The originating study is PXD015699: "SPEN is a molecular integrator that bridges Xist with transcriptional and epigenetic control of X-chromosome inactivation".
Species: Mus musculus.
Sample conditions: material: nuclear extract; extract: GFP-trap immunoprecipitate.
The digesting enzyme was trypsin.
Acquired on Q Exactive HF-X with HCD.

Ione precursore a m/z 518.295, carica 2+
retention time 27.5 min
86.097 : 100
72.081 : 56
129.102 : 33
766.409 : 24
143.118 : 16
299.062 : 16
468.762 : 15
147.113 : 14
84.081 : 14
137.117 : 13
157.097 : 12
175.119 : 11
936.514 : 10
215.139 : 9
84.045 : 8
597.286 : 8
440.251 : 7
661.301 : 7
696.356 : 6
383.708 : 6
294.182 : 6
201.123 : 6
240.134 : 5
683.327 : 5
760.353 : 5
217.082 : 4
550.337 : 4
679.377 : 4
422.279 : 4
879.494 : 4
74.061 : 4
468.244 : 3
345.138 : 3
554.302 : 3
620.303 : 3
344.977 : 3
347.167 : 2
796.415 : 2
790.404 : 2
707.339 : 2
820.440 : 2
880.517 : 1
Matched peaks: 147.113: y1 +K, 294.182: y2 +F, 422.279: y3 +K, 550.337: y4 +Q, 679.377: y5 +E, 766.409: y6 +S, 383.708: y6^2+, 879.494: y7 +I, 440.251: y7^2+, 936.514: y8 +G, 468.762: y8^2+, 157.097: b2 +VG, 468.244: b5-H2O, 597.286: b6-NH3, 129.102: a2, 201.123: IS internal, 217.082: SE internal, 345.138: SEQ internal, 72.081: immonium V, 84.045: immonium E-H2O, 84.081: immonium K-NH3, 86.097: immonium L/I
Peptide candidates:
  VGISEQKFK [0.99]
Mods: none
Formula: C47H78N12O14
Bond coverage: 8 of 8
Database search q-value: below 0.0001
Organism: Mus musculus
Observed mass: 1034.575 Da